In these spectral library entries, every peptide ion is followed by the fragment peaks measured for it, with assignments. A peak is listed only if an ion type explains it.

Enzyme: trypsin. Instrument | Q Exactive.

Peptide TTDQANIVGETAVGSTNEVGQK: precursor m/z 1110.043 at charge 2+
200.139 | 5% <NI-28 internal>; 203.103 | 7% <b2>; 228.134 | 7% <NI internal>; 244.092 | 34% <DQ internal>; 258.145 | 5% <y2-17>; 300.122 | 7% <b3-18>;
315.130 | 8% <DQA internal>; 332.192 | 41% <y3>; 345.142 | 8% <TDQ internal>; 429.169 | 11% <b4-17>; 431.261 | 20% <y4>; 446.186 | 6% <b4>;
517.225 | 21% <b5>; 560.306 | 6% <y5>; 613.259 | 7% <b6-18>; 614.243 | 33% <b6-17>; 631.272 | 7% <b6>; 674.344 | 8% <y6>;
727.325 | 11% <b7-17>; 775.395 | 33% <y7>; 862.420 | 9% <y8>; 902.414 | 9% <y9-17>; 919.448 | 95% <y9>; 1018.514 | 28% <y10>;
1089.556 | 26% <y11>; 1190.582 | 12% <y12>; 1376.659 | 100% <y14>; 1475.758 | 10% <y15>
Est. probability: 99%